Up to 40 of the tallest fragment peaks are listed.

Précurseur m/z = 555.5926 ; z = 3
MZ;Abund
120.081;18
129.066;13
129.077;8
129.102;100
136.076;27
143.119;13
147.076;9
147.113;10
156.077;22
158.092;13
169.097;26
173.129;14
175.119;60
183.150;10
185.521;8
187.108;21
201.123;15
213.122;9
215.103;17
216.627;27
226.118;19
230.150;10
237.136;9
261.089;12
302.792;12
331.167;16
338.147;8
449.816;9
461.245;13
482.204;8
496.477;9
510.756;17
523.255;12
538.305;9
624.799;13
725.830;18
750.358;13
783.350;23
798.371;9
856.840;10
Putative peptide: VDSDLDNRGTMGTQR
Probability correct: 99%
Modified residues: none
Molecular formula: C64H109N23O27S
Monoisotopic mass: 1663.7584 Da
Error: -1.5 ppm
Intensity explained: 30%
Neutral mass: 1663.756 Da
Fragment assignments:
ion	m/z
y1-NH3	158.09
y1	175.12
a2	187.11
b2	215.10
y4	461.25
y9^2+	510.76
y11^2+	624.80
y13^2+	725.83
y7	750.36
y14^2+	783.35

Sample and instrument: The sample: material: conidial surface peptides (trypsin shaving); medium: potato dextrose agar. Digestion: trypsin. The instrument used was Q Exactive HF.